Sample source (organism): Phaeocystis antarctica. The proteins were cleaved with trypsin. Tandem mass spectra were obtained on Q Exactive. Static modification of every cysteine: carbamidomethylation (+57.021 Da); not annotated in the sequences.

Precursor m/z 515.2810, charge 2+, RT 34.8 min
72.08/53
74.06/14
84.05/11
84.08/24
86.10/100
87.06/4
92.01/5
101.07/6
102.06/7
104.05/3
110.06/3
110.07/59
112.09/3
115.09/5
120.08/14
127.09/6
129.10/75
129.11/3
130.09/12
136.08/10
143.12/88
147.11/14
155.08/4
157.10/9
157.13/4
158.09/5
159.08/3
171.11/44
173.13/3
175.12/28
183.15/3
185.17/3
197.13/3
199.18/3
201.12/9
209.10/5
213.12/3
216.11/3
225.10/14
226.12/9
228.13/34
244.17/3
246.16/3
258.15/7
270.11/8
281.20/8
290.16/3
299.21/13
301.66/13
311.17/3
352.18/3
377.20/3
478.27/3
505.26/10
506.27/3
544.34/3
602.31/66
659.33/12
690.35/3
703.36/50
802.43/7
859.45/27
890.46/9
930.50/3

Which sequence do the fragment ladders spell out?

Precursor record: m/z 515.2810 | charge 2+ | neutral mass 1028.547 Da.

y series (read from the C-terminus; start 19.018, water plus a proton):
y1 175.12: +156.10 = R
y2 246.16: +71.04 = A
y3 377.20: +131.04 = M
y4 505.26: +128.06 = Q
y5 602.31: +97.05 = P
y6 703.36: +101.05 = T
y7 802.43: +99.07 = V
y8 859.45: +57.02 = G
Delta mass, final y ion to intact peptide (MH+): 170.10 = maybe A + V, or G + L/I; order not shown

b ions, from the N-terminus, starting at a proton (1.007):
b2 171.11: +170.10 = maybe A + V, or G + L/I; order not shown
b3 228.13: +57.02 = G

That gives [170.10 Da]GVTPQMAR; these steps do not settle the rest.

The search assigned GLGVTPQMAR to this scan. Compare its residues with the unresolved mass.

170.10 = GL (calculated 170.106)
Its calculated mass is 1028.544 Da, and the precursor gives 1028.547.

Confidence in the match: near certain
Peak identities: immonium L/I (86.10); a2 (143.12); internal GV-28 (129.10); y5 (602.31); immonium V (72.08); y6 (703.36); b2 (171.11); b3 (228.13); y1 (175.12); y8 (859.45); immonium T (74.06); y5^2+ (301.66); immonium Q-17 (84.05); y4 (505.26); internal PQ (226.12); internal GV (157.10); internal VT (201.12); y7 (802.43); internal GVT (258.15); immonium Q (101.07); y1-17 (158.09); y6^2+ (352.18); immonium R-17 (112.09); immonium R (129.11); p-18^2+ (506.27); y2 (246.16); y3 (377.20); immonium M (104.05); internal VT-28 (173.13)